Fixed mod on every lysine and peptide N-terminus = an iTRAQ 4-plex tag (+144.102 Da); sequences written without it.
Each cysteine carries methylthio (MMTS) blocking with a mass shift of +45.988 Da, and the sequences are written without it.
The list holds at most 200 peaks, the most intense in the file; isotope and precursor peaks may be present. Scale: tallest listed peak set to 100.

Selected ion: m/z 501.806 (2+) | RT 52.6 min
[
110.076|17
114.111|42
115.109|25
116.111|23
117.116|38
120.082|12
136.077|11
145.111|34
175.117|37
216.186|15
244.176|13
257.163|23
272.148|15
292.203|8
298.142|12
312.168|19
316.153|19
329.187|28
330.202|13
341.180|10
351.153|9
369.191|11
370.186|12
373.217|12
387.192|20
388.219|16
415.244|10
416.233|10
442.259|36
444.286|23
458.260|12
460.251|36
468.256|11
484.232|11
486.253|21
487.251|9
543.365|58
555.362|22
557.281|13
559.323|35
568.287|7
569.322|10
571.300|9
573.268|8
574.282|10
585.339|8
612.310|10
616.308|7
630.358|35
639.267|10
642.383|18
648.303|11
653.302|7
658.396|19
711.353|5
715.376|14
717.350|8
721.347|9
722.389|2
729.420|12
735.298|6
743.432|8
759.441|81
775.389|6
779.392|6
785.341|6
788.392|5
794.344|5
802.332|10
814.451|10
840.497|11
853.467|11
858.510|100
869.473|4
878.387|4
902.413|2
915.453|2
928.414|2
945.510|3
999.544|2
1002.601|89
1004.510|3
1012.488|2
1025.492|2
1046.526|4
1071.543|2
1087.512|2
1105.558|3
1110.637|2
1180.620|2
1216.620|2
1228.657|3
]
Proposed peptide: VTDVAVVR
How sure: 99%
Modifications: only the fixed ones | Formula: C41[13C]3H79N12[15N]O13 | Monoisotopic mass: 1001.5991 Da | Matched intensity: 43% | Bonds covered: 7 of 7 | Observed mass: 1001.597 Da
Fragment assignments:
175.117	y1
444.286	y4
543.365	y5
658.396	y6
759.441	y7
244.176	b1
460.251	b3
559.323	b4
630.358	b5
729.420	b6
257.163	y2-NH3
216.186	a1
1002.601	precursor
114.111	reporter
115.109	reporter
116.111	reporter
117.116	reporter

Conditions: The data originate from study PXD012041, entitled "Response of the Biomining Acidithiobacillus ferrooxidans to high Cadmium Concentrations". Taxon: Acidithiobacillus ferrooxidans ATCC 53993. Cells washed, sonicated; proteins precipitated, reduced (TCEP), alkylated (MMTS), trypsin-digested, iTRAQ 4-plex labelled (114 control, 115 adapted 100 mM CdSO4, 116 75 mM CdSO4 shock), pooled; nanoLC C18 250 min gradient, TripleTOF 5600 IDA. Conditions of this sample: strain: ATCC 53993; material: cells; itraq mix: control (114), adapted to 100 mM CdSO4 (115), 60 min shock in 75 mM CdSO4 (116). The peptides come from proteins digested with trypsin. Recorded on TripleTOF 5600.